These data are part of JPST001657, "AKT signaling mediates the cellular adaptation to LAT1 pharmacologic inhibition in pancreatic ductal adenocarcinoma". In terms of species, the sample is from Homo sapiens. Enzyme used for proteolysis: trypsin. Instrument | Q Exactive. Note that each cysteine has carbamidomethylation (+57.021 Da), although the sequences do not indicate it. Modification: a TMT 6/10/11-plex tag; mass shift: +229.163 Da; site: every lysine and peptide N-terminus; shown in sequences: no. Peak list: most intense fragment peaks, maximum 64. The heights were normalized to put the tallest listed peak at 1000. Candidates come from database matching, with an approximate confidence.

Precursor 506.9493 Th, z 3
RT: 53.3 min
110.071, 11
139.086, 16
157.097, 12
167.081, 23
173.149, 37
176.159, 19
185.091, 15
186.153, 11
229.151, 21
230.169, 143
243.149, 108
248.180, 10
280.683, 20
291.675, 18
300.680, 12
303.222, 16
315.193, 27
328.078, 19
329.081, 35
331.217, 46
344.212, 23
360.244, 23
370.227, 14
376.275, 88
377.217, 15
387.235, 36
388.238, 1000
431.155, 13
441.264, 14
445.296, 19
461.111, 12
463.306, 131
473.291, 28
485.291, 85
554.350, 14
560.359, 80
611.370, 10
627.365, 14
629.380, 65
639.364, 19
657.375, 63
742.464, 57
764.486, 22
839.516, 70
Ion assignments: b2 388.238 | cleaved tag 230.169 | y2 463.306 | y1 376.275 | b3 485.291 | y3 560.359 | y6-H3PO4 839.516 | y4-H3PO4 629.380 | y5-H3PO4 742.464 | b1 331.217 | y4-H3PO4++ 315.193 | a2 360.244 | internal-PS-H2O 167.081 | y3++ 280.683 | y2-H2O 445.296 | a1 303.222 | internal-PS 185.091 | b2-H2O 370.227 | internal-PS-CO 157.097
Top hit: TGPPPIS(+79.97)PSK
Reliability: 99%
Calculated mass: 1517.8260 Da
Matched intensity: 76%
Bond coverage: 6 of 9
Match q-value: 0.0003
Measured neutral mass: 1517.826 Da